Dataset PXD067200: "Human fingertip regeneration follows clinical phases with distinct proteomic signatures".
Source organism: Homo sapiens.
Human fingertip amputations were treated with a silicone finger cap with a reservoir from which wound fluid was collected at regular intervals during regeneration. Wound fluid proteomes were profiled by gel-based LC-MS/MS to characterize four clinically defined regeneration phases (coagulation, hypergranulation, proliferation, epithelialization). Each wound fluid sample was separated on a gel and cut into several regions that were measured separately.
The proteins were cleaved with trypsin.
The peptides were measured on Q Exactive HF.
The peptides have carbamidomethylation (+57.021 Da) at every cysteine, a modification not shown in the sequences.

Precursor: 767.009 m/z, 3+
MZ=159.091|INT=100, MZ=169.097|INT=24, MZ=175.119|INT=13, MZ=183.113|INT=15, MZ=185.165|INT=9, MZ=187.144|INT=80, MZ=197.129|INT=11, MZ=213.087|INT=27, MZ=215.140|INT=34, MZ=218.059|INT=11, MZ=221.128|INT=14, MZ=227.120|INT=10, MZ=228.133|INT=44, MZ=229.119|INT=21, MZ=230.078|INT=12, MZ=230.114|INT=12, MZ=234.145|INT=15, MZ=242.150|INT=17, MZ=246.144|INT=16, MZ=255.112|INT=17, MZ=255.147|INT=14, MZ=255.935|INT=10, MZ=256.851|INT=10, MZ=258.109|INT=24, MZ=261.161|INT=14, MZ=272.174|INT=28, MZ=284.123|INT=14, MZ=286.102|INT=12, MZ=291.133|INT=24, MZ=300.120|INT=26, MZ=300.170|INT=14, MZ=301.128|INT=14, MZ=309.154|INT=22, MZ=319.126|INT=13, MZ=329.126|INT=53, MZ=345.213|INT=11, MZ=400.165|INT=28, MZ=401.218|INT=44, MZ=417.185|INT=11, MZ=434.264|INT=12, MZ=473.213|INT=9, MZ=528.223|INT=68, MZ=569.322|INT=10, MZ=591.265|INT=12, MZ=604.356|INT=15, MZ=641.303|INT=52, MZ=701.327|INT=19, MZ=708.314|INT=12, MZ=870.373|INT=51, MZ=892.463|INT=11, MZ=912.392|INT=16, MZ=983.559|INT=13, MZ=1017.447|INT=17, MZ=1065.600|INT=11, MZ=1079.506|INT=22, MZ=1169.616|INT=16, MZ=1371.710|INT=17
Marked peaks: 246.144: y2 +QV | 591.265: y5 +QGC | 912.392: y8 +YGT | 169.097: b2 +[+26.0157]-AA | 329.126: b3 +C | 400.165: b4 +A | 528.223: b5 +Q | 641.303: b6 +L | 870.373: b8 +ND | 1017.447: b9 +F | 228.133: y2-18 | 229.119: y2-17 | 301.128: a3
Proposed sequence: [+26.0157]-AACAQLNDFLQEYGTQGCQV
Probability correct: 90%
Theoretical neutral mass: 2298.0045 Da
Explained intensity: 33%
Residues whose order the peaks leave open: A1-A2, N7-D8, L10-E12, Y13-T15, Q16-C18, Q19-V20